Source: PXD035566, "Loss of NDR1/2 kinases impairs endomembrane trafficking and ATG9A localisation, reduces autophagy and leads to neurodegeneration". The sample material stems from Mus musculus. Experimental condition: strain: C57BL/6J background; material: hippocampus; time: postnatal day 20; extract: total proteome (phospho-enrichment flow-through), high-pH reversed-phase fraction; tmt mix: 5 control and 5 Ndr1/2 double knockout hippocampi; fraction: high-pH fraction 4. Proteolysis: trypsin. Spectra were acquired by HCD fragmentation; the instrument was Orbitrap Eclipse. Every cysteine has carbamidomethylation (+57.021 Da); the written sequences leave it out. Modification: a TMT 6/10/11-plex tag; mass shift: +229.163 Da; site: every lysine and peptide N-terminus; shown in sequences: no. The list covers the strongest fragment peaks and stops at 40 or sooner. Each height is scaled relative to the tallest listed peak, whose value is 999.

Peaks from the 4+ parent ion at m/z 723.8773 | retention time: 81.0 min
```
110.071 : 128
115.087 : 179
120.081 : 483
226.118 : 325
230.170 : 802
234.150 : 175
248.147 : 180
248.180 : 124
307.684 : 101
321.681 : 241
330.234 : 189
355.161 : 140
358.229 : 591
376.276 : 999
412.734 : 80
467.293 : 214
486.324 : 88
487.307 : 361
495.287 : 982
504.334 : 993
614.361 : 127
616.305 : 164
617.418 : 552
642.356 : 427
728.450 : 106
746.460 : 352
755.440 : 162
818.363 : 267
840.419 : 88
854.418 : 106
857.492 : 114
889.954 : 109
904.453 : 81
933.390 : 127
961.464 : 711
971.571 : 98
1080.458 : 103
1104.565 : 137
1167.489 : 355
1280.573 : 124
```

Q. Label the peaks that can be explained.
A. 376.28 = y1, 504.33 = y2, 617.42 = y3, 746.46 = y4, 971.57 = y6, 358.23 = b1, 495.29 = b2, 248.15 = b2++, 642.36 = b3, 321.68 = b3++, 755.44 = b4, 1104.57 = b7, 854.42 = b13++, 961.46 = b15++, 486.32 = y2-H2O, 487.31 = y2-NH3, 728.45 = y4-H2O, 857.49 = y5-NH3, 412.73 = b5-H2O++, 330.23 = a1, 467.29 = a2, 614.36 = a3, 226.12 = int(PQ), 355.16 = int(PQE), 110.07 = H immonium, 120.08 = F immonium, 230.17 = cleaved tag

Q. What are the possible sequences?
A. QHFISFDSDRSGTVDPQELQK
Confidence: 0.99